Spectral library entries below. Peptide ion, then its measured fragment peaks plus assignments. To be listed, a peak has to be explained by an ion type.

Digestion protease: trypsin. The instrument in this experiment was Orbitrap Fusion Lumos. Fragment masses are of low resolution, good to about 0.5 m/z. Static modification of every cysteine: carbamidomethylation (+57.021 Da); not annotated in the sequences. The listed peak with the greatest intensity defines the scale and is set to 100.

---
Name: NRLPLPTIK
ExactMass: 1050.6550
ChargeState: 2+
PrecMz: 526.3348
mz_values: [129.1, 147.1, 260.2, 384.2, 458.3, 517.5, 566.4, 594.3, 668.4, 774.4, 792.5, 905.4]
intensity_values: [40.9, 49.8, 25.5, 9.3, 23.0, 54.2, 22.6, 100.0, 11.8, 33.8, 74.5, 14.2]
assignment: ["y1-H2O", "y1", "y2", "b3", "y4", "precursor-H2O^2", "a5", "b5", "y6", "b7-H2O", "b7", "b8"]
P(correct): 95%

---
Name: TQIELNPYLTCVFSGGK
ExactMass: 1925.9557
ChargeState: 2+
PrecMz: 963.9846
mz_values: [230.1, 261.0, 343.1, 472.3, 495.3, 566.4, 577.2, 594.1, 662.7, 968.6]
intensity_values: [65.8, 36.1, 35.6, 20.9, 100.0, 35.4, 22.5, 31.9, 17.2, 20.2]
assignment: ["b2", "y3", "b3", "b4", "y5", "y10^2", "y6-NH3", "y6", "y12-H2O^2", "y9"]
P(correct): 99%

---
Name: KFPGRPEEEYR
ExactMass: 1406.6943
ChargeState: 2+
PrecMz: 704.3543
mz_values: [120.1, 136.1, 175.1, 259.2, 276.2, 338.2, 467.2, 518.1, 566.8, 640.3, 695.8, 795.4, 822.3, 1115.4]
intensity_values: [8.5, 9.4, 32.7, 6.8, 7.6, 100.0, 12.1, 7.4, 50.2, 38.3, 48.2, 12.0, 44.1, 8.0]
assignment: ["F immonium", "Y immonium", "y1", "b2-NH3", "b2", "y2", "y3", "y8^2", "y9^2", "y10^2", "precursor-H2O^2", "b7-NH3", "y6", "y9-NH3"]
P(correct): 99%